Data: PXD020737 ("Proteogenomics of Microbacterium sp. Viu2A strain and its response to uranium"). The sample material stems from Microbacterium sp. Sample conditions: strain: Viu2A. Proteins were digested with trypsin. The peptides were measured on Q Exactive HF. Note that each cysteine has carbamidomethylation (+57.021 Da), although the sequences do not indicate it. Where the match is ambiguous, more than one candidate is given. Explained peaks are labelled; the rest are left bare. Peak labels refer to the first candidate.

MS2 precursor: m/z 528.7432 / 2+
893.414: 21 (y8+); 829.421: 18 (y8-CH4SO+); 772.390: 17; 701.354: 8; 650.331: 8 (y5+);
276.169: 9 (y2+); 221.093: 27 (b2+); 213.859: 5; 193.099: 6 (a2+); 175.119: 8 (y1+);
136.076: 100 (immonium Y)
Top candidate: YGADNM[Oxidation]ITR
P(correct): 0.99
Mods: oxidation on M6
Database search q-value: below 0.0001
Residues the ladder does not order: A3-D4, N5-I7